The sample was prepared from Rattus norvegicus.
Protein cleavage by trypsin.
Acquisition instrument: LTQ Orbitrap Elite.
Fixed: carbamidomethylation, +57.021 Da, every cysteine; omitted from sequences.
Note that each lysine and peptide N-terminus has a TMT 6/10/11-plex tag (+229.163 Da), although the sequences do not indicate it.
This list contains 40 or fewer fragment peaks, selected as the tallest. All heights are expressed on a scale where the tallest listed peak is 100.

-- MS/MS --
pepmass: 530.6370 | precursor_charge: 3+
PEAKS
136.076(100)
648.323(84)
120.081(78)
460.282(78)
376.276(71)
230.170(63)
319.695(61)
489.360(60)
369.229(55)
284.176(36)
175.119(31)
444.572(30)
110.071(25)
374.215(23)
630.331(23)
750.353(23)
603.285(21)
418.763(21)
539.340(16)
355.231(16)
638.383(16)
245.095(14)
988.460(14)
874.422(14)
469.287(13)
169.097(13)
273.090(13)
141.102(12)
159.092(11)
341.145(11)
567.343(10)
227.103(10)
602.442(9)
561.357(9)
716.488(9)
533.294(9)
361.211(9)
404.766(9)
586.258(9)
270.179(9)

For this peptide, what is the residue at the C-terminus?
K (lysine).

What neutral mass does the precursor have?
1588.889 Da, which is the difference m/z − 1.00728 multiplied by 3.

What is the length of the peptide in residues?
Peptide length = 10 residues.

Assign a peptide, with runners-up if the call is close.
1. MATDPENIIK | secure, 99%

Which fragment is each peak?
648.323	b4
376.276	y1
230.170	whole tag
489.360	y2
988.460	b7
874.422	b6
341.145	PEN internal
602.442	y3
716.488	y4
533.294	b3
361.211	b1

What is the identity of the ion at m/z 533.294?
mz=533.294; ion=b3; description=the first 3 residues (MAT), charge 1+

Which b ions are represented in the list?
b1, b3, b4, b6 and b7.